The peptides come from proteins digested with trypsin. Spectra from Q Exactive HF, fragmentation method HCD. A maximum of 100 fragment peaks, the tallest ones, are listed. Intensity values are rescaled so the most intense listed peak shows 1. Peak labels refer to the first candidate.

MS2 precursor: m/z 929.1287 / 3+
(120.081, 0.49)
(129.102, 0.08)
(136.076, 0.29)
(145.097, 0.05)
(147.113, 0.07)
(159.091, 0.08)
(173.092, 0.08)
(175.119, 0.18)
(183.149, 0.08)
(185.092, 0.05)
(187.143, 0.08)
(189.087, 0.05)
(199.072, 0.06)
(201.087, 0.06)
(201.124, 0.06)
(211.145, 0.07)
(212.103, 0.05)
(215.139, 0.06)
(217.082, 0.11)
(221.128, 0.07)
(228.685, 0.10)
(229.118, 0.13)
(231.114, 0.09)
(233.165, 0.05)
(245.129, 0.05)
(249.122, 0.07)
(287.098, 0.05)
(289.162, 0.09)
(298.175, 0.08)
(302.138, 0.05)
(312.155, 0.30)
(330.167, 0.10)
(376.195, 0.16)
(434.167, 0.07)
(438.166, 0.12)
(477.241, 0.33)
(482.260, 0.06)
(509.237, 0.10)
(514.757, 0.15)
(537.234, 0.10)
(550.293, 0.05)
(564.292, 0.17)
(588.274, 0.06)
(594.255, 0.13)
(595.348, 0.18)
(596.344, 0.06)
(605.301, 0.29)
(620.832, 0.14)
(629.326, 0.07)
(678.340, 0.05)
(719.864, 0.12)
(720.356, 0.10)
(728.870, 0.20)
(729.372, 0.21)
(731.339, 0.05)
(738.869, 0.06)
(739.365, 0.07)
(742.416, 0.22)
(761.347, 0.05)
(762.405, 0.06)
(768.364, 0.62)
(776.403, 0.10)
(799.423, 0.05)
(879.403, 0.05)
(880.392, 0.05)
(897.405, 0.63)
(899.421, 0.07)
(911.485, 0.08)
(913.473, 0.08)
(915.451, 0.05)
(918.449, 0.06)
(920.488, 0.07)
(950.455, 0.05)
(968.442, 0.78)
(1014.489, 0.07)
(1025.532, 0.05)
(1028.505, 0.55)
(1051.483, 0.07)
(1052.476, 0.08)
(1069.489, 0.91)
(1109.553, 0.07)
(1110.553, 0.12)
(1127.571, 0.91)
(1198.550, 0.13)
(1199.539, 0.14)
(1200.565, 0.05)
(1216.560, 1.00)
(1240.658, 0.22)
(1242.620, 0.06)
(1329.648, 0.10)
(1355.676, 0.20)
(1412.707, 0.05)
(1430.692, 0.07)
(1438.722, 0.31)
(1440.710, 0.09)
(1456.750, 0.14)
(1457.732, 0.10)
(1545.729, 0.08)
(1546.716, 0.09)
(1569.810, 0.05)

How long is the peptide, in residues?
25 residues long.

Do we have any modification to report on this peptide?
No, nothing to report.

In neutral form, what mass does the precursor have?
2784.364 Da, found by subtracting 1.00728 from the m/z and multiplying the difference by 3.

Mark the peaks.
y1 +R = 175.119 | y2 +N = 289.162 | y3 +S = 376.195 | y4 +T = 477.241 | y5 +Q = 605.301 | y6 +Y = 768.364 | y7 +E = 897.405 | y8 +A = 968.442 | y9 +T = 1069.489 | y10 +F = 1216.560 | y11 +L = 1329.648 | y12 +T = 1430.692 | y13 +D = 1545.729 | b2 +LP = 211.145 | b3 +S = 298.175 | b5 +PS = 482.260 | b6 +L = 595.348 | b7 +F = 742.416 | b9 +GN = 913.473 | b10 +D = 1028.505 | b11 +V = 1127.571 | b12 +I = 1240.658 | b13 +D = 1355.676 | b15 +TL = 1569.810 | y5-NH3 = 588.274 | y7-H2O = 879.403 | y9-H2O = 1051.483 | y9-NH3 = 1052.476 | y10-H2O = 1198.550 | y10-NH3 = 1199.539 | b11-H2O = 1109.553 | b11-NH3 = 1110.553 | b14-H2O = 1438.722 | a2 = 183.149 | internal TA-CO = 145.097 | internal TA = 173.092 | internal PS = 185.092 | internal TL-CO = 187.143 | internal TS = 189.087 | internal DT-H2O = 199.072 | internal AE = 201.087 | internal SL = 201.124 | internal TL = 215.139 | internal DT = 217.082 | internal FT-CO = 221.128 | internal ID = 229.118 | internal FT-H2O = 231.114 | internal FT = 249.122 | internal GND = 287.098 | internal IDT-H2O = 312.155 | internal IDT = 330.167 | internal FGND = 434.167 | internal PSPSLF = 629.326 | imm. F = 120.081 | imm. Y = 136.076

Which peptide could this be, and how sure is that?
1. LPSPSLFGNDVIDTLFTAEYQTSNR (confidence 95%)

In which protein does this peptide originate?
P-type domain-containing protein (A0A4X1V2X0), residues 112 to 136 (shared; other genes: 29).

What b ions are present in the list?
b2, b3, b5, b6, b7, b9, b10, b11, b12, b13 and b15.